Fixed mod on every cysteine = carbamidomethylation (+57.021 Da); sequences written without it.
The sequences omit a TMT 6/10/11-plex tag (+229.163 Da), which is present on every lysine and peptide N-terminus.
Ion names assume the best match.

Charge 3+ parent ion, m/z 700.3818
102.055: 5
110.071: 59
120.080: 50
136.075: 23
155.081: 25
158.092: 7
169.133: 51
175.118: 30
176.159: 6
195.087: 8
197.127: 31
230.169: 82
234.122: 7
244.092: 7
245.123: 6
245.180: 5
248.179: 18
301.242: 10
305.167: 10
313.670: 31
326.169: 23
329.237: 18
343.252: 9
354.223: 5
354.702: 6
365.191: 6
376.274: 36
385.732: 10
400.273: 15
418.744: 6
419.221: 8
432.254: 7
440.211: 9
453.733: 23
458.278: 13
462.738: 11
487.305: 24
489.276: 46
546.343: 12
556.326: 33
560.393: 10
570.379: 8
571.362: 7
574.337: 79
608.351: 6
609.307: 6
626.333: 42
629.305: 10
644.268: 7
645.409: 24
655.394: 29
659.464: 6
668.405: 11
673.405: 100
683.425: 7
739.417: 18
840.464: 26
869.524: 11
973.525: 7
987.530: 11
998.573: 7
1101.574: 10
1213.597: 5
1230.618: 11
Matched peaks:
b5: 673.405
tag ion: 230.169
b4: 574.337
immonium H: 110.071
VP-CO internal: 169.133
immonium F: 120.080
y5: 489.276
y6: 626.333
b4-H2O: 556.326
VP internal: 197.127
y6++: 313.670
y1: 175.118
b5-H2O: 655.394
y8: 840.464
a5: 645.409
b3: 487.305
PVE internal: 326.169
b1: 329.237
y7: 739.417
b2: 400.273
a4: 546.343
b7: 869.524
y11: 1230.618
y9: 987.530
a1: 301.242
y10: 1101.574
PVEN internal: 440.211
HG internal: 195.087
y4: 432.254
b8: 998.573
EN internal: 244.092
y1-NH3: 158.092
y6-NH3: 609.307
y2-NH3: 245.123
IHGG internal: 365.191
y11-NH3: 1213.597
immonium E: 102.055
Proposed peptides: {"VASSVPVENFTIHGGLSR": "99%"}
Modified residues: only the fixed ones
Chemical formula: C90[13C]4H152N25[15N]O28
Monoisotopic mass: 2098.1374 Da
Error: -6.6 ppm
Matched intensity: 76%
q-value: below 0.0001
From protein: 2-oxoglutarate dehydrogenase complex component E1 (Ogdh, Q60597)
Location: 620-637
Species: Mus musculus

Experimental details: In terms of species, the sample is from Mus musculus. Sample conditions: material: CD4+ T cell blasts; extract: streptavidin affinity purification; mixed: p110δ-AviTag vs control pull-down, unstimulated vs TCR-stimulated. Proteins were subjected to digestion with trypsin. Spectra were recorded on Q Exactive Plus using HCD fragmentation.